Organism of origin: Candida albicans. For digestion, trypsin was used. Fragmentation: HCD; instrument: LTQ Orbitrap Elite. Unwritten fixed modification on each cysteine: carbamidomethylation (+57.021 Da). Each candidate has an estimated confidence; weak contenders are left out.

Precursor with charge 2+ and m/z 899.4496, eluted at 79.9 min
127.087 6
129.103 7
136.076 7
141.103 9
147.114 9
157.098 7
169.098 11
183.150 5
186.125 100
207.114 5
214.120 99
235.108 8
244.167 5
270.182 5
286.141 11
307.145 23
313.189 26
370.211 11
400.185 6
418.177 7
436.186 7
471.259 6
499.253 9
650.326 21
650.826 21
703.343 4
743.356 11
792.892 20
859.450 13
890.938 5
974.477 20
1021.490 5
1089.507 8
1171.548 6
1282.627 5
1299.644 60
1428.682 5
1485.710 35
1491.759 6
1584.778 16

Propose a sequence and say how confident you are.
* NVVGEPIDDRGPIECK (confidence 99%)

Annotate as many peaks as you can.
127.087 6 ?
129.103 7 y(1)-H2O
136.076 7 ?
141.103 9 ?
147.114 9 y(1)
157.098 7 VG internal
169.098 11 ?
183.150 5 ?
186.125 100 a(2)
207.114 5 ?
214.120 99 b(2)
235.108 8 ?
244.167 5 ?
270.182 5 ?
286.141 11 VGE internal
307.145 23 y(2)
313.189 26 b(3)
370.211 11 b(4)
400.185 6 ?
418.177 7 y(3)-H2O
436.186 7 y(3)
471.259 6 a(5)
499.253 9 b(5)
650.326 21 y(11)^2+
650.826 21 y(11)^2+ M+1
703.343 4 y(6)
743.356 11 y(13)^2+
792.892 20 y(14)^2+
859.450 13 y(7)
890.938 5 parent-NH3^2+
974.477 20 y(8)
1021.490 5 ?
1089.507 8 y(9)
1171.548 6 ?
1282.627 5 y(11)-NH3
1299.644 60 y(11)
1428.682 5 y(12)
1485.710 35 y(13)
1491.759 6 b(14)
1584.778 16 y(14)

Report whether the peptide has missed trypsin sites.
Yes, 1: after R10.

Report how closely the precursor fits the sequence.
Error +6.6 ppm vs. calculated m/z 899.4436.

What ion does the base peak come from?
m/z 186.125: a(2), the first 2 residues (NV), charge 1+, minus CO.